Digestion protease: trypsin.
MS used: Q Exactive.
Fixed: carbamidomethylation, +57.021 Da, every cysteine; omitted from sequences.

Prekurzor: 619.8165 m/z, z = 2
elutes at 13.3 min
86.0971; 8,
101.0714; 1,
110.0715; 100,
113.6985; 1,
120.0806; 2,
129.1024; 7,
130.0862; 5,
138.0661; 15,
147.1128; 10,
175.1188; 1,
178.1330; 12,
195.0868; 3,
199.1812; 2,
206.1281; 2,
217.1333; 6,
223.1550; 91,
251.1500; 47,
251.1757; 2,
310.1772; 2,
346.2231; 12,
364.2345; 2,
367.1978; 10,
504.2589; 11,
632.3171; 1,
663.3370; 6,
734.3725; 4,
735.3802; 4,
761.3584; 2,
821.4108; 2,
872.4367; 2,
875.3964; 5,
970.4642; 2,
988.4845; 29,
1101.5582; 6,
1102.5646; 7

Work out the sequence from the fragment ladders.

Converting the precursor at m/z 619.8165 (2+) to neutral mass gives 1237.618 Da.

Starting from water plus a proton (19.018), the y series reads from the C-terminus:
y1 147.1128: +128.0950 = K
y2 310.1772: +163.0644 = Y
y3 367.1978: +57.0206 = G
y4 504.2589: +137.0611 = H
y5 632.3171: +128.0582 = Q
y6 761.3584: +129.0413 = E
y7 875.3964: +114.0380 = N
y8 988.4845: +113.0881 = L/I
y9 1101.5582: +113.0737 = L/I
MH+ minus the last y ion: 137.07 = H

Reading from the N-terminal end, the b series starts at a proton (1.007):
b2 251.1500: +250.1427 = a mass that would fit H + L/I
b3 364.2345: +113.0845 = L/I
b? 735.3802: +371.1457 = a stretch of undetermined residues
b? 872.4367: +137.0565 = H
From the last b ion to the whole peptide (MH+, less water): 348.18 = a stretch of undetermined residues

The matched peptide is HILNEQHGYK, calculated mass 1237.620 Da. These steps cannot tell L from I.

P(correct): 99%
Marked peaks: 147.11 (y1), 310.18 (y2), 367.20 (y3), 504.26 (y4), 632.32 (y5), 761.36 (y6), 875.40 (y7), 988.48 (y8), 1101.56 (y9), 251.15 (b2), 364.23 (b3), 735.38 (b6), 872.44 (b7), 129.10 (y1-H2O), 130.09 (y1-NH3), 970.46 (y8-H2O), 346.22 (b3-H2O), 223.16 (a2), 195.09 (int. HG), 86.10 (immonium L/I), 101.07 (immonium Q), 110.07 (immonium H), 1102.56 (y9 isotope)